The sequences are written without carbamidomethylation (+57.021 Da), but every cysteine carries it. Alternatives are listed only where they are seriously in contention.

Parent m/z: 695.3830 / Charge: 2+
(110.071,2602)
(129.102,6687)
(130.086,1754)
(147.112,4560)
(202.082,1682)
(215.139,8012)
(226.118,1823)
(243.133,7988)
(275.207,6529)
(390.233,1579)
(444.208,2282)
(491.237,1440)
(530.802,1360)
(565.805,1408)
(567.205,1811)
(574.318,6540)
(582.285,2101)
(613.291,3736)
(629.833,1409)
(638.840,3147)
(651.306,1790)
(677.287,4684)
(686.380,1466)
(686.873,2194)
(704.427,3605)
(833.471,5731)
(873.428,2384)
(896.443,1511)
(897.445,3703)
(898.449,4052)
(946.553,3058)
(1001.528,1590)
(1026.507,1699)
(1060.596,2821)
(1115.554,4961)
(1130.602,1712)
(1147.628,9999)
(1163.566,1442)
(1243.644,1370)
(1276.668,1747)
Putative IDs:
  IESNLESKVDKK (confidence 99%)
Modifications: none
Chemical formula: C59H104N16O22
Calculated mass: 1388.7511 Da
Error: +0.2 ppm
Share of listed intensity explained: 72%
Neutral mass: 1388.751 Da
Fragment ions:
(110.071,2602) <?>
(129.102,6687) <y1-H2O>
(130.086,1754) <y1-NH3>
(147.112,4560) <y1>
(202.082,1682) <SN internal>
(215.139,8012) <a2>
(226.118,1823) <?>
(243.133,7988) <b2>
(275.207,6529) <y2>
(390.233,1579) <y3>
(444.208,2282) <b4>
(491.237,1440) <?>
(530.802,1360) <y9(2+)>
(565.805,1408) <y10-NH3(2+)>
(567.205,1811) <?>
(574.318,6540) <y10(2+)>
(582.285,2101) <?>
(613.291,3736) <?>
(629.833,1409) <y11-H2O(2+)>
(638.840,3147) <y11(2+)>
(651.306,1790) <?>
(677.287,4684) <?>
(686.380,1466) <precursor-H2O(2+)>
(686.873,2194) <precursor-NH3(2+)>
(704.427,3605) <y6>
(833.471,5731) <y7>
(873.428,2384) <?>
(896.443,1511) <?>
(897.445,3703) <?>
(898.449,4052) <?>
(946.553,3058) <y8>
(1001.528,1590) <?>
(1026.507,1699) <?>
(1060.596,2821) <y9>
(1115.554,4961) <b10>
(1130.602,1712) <y10-NH3>
(1147.628,9999) <y10>
(1163.566,1442) <?>
(1243.644,1370) <b11>
(1276.668,1747) <y11>

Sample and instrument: Species: Homo sapiens. Sample conditions: material: right atrium biopsy; clinical group: mitral valve regurgitation; fraction: 3. Protease for the digest: trypsin. The instrument in this experiment was Q Exactive; ions were fragmented by HCD.